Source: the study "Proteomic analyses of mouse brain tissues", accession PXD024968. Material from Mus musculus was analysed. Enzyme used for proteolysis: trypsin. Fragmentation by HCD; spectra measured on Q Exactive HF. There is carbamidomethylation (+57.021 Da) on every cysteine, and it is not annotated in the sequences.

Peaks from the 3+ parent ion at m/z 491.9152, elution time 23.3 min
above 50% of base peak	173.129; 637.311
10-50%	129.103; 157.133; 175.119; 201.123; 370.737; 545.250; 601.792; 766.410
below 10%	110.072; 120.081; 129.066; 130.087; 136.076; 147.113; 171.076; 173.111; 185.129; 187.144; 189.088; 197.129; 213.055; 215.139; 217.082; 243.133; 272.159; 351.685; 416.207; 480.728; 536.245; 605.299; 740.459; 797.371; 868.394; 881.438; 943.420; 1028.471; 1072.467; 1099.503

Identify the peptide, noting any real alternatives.
#1 SLALEEEQRQDR	0.99

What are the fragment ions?
157.133 = internal LA-CO | 173.129 = a2 | 175.119 = y1 | 185.129 = internal LA | 201.123 = b2 | 215.139 = internal LE-CO | 243.133 = internal LE | 272.159 = b3 | 351.685 = y5++ | 416.207 = y6++ | 480.728 = y7++ | 536.245 = y8-H2O++ | 545.250 = y8++ | 601.792 = y9++ | 637.311 = y10++ | 943.420 = y7-NH3 | 1072.467 = y8-NH3

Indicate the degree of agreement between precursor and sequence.
The error is +1.2 ppm relative to the theoretical m/z of 491.9146.

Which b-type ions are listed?
b2 and b3.

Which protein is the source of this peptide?
Protein-cysteine N-palmitoyltransferase HHAT-like protein (Hhatl, Q9D1G3), residues 488 to 499.